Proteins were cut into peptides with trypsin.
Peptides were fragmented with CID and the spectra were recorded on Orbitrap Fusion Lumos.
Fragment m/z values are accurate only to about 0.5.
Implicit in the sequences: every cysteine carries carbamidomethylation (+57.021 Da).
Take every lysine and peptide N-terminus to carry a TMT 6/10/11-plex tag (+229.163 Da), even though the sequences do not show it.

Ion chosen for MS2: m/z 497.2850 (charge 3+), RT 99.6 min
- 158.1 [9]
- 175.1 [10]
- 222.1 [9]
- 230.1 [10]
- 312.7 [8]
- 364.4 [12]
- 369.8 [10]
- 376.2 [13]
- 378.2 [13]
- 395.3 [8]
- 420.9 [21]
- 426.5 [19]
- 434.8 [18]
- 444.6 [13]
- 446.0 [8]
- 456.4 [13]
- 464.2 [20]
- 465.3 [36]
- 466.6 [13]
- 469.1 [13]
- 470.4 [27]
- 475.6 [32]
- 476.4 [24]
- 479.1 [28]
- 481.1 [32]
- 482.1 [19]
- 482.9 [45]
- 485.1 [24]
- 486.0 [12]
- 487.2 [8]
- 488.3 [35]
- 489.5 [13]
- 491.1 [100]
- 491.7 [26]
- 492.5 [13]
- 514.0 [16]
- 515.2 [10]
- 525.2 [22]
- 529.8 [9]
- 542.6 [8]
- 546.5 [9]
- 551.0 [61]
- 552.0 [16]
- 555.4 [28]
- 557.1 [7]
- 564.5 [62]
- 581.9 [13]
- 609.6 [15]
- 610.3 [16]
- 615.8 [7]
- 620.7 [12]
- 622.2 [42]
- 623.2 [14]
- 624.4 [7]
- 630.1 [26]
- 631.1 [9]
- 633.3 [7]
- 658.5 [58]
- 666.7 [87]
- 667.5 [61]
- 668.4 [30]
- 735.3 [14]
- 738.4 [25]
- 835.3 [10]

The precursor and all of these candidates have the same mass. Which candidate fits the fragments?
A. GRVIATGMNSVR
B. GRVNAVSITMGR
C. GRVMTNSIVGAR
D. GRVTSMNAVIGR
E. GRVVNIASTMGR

E.

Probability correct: 0.99
Identified fragments:
175.1 y1+
222.1 b2++
378.2 b5++
434.8 b6++
464.2 y4+
470.4 b7++
514.0 b8++
551.0 y5+
552.0 y5+ iso1
564.5 b9++
622.2 y6+
623.2 y6+ iso1
630.1 b10++
658.5 b11++
735.3 y7+
738.4 b5-NH3+